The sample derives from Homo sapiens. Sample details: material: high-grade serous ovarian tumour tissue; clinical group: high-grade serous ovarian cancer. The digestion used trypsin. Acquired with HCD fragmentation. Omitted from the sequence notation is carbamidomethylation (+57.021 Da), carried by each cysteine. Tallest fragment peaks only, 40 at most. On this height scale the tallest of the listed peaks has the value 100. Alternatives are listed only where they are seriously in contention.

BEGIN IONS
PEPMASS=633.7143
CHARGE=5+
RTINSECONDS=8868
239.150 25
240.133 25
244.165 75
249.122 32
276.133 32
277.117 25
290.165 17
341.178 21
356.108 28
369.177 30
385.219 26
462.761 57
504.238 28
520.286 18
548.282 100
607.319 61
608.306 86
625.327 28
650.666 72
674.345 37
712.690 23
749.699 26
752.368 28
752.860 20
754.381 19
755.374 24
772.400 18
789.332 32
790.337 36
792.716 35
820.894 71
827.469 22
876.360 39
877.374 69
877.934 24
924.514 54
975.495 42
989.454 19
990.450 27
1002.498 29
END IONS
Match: QKPDGVFQEDAPVIHQEMIGGLRN[Deamidated]NNEK (0.55) / QKPDGVFQEDAPVIHQEMIGGLRNN[Deamidated]NEK (0.15) / QKPDGVFQEDAPVIHQEMIGGLRNNN[Deamidated]EK (0.15)
Positional isomers that this scan does not fully resolve.
Fragment annotation under the best match: 239.150 [b2-H2O] | 240.133 [b2-NH3] | 276.133 [internal FQ] | 369.177 [internal PDGV] | 385.219 [internal LRN[Deamidated]] | 504.238 [y4] | 607.319 [b6-H2O] | 608.306 [b6-NH3] | 625.327 [b6] | 650.666 [y17(3+)] | 674.345 [y18(3+)] | 712.690 [y19(3+)] | 752.368 [y13(2+)] | 754.381 [b7-H2O] | 755.374 [b7-NH3] | 772.400 [b7] | 820.894 [y14(2+)] | 975.495 [y17(2+)] | 1002.498 [y9]